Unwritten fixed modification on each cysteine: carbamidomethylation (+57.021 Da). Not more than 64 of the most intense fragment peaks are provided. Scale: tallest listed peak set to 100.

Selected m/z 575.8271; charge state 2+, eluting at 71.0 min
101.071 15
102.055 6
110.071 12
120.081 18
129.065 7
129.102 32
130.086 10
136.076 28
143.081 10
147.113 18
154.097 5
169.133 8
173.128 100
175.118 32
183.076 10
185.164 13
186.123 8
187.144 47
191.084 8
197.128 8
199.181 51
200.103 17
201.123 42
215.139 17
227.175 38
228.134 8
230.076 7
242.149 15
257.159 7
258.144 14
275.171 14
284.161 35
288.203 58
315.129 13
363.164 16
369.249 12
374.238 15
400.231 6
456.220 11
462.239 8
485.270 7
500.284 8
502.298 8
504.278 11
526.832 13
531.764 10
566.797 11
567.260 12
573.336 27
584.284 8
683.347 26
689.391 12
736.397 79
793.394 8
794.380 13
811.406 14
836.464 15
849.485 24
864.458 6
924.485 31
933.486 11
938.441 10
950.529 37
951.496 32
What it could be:
  SLTIYAQVQK - 99%
Formula: C52H87N13O16; Monoisotopic mass: 1149.6394 Da; Error: +0.2 ppm; Explained intensity: 43%; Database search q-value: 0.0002; Precursor neutral mass: 1149.640 Da; Order not shown by the fragments: S1-L2
Annotation: 101.071 -> imm(Q); 129.102 -> y1-H2O; 130.086 -> y1-NH3; 136.076 -> imm(Y); 147.113 -> y1; 173.128 -> a2; 201.123 -> b2; 257.159 -> y2-H2O; 258.144 -> y2-NH3; 275.171 -> y2; 284.161 -> b3-H2O; 363.164 -> YAQ internal; 374.238 -> y3; 485.270 -> y4-NH3; 502.298 -> y4; 573.336 -> y5; 736.397 -> y6; 849.485 -> y7; 950.529 -> y8

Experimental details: Sampled organism(s): Mus musculus. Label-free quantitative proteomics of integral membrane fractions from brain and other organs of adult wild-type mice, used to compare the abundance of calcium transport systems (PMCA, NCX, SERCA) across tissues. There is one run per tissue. Recorded for this sample: genotype: wild type; material: spleen; extract: integral membrane fraction (carbonate-extracted); time: adult. Digestion enzyme: trypsin.